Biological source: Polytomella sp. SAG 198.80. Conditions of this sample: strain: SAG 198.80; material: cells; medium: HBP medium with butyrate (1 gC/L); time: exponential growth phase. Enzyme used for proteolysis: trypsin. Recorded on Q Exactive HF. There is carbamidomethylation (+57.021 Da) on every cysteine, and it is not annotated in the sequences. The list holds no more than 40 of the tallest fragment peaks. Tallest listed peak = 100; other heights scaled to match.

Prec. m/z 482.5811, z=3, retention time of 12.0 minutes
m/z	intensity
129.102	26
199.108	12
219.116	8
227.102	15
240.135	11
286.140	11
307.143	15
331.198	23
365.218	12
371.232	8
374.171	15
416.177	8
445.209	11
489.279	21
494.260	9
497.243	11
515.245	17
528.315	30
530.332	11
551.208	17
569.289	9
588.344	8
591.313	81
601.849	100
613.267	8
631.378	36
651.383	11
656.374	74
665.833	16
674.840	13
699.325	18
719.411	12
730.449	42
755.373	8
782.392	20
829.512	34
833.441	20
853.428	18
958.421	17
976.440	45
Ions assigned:
- 365.218: y3 +FAK
- 494.260: y4 +E
- 591.313: y5 +P
- 719.411: y6 +K
- 833.441: y7 +N
- 674.840: y11++
- 227.102: b2 +PE
- 307.143: b5++ +EEK
- 129.102: y1-H2O
- 665.833: y11-H2O++
- 199.108: a2
- 374.171: int. PEF
- 445.209: int. PEFA
Top candidate: PEEEKNKPEFAK
Confidence: 99%
Other candidates: none close
PTMs: none
Mass error: +1.1 ppm
Explained intensity: 29%
Backbone bonds with an ion: 7 of 11
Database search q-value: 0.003
Source protein: Phosphoglycerate kinase (A6XGS2)
Residues: 161-172
Specificity: one end was not made by the enzyme
Order taken from the database: E3-K5, F10-K12